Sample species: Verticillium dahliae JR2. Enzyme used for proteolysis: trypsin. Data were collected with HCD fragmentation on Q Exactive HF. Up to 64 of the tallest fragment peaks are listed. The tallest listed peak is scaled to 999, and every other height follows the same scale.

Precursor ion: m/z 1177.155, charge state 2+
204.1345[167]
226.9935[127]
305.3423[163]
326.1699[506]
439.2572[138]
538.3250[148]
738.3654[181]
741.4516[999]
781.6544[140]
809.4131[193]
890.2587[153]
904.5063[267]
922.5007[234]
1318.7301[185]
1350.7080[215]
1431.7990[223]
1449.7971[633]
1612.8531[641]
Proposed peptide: TLTAVHDAILSDLVYPVEIVGK
Certainty: 0.90
Could also be: none
Backbone bonds with an ion: 8 of 21
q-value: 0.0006
From protein: 40S ribosomal protein S7 (BJF96_g3315, A0A2J8D313)
Species: Verticillium dahliae
Order not fixed by the main ion series: T1-D7, S11-L13, P16-V20, G21-K22
Interpreted peaks:
m/z 204.1345: y2 +GK
m/z 741.4516: y7
m/z 904.5063: y8 +Y
m/z 1318.7301: y12
m/z 1431.7990: y13 +L
m/z 738.3654: b7
m/z 809.4131: b8 +A
m/z 922.5007: b9 +I
m/z 1350.7080: b13
m/z 1449.7971: b14 +V
m/z 1612.8531: b15 +Y
m/z 326.1699: int. PVE
m/z 439.2572: int. PVEI
m/z 538.3250: int. PVEIV